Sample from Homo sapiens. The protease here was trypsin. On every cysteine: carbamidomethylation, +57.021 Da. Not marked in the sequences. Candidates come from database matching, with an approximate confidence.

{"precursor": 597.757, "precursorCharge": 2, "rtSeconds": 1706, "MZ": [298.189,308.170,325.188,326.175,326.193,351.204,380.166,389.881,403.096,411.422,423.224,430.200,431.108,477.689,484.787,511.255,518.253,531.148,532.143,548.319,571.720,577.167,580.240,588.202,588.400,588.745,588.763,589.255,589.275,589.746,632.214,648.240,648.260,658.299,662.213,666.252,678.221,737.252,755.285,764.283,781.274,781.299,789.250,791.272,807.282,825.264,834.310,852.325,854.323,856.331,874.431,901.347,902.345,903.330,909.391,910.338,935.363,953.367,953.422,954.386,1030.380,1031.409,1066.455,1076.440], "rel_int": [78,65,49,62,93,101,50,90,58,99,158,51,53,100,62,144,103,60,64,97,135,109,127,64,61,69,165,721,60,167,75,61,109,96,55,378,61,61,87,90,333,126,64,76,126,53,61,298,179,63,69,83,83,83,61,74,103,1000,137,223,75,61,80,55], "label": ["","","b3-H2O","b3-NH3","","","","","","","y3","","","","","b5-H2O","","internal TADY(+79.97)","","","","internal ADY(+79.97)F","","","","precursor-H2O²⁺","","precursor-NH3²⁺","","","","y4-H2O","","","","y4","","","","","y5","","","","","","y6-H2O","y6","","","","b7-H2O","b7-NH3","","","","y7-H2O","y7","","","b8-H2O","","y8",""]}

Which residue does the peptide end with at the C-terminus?
Lysine, symbol K.

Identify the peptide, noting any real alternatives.
QLTADY(+79.97)FEK
Confidence in the match: confident

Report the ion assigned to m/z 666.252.
That's y4 at m/z 666.252, in other words the last 4 residues (YFEK), charge 1+.

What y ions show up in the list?
y3, y4, y5, y6, y7 and y8.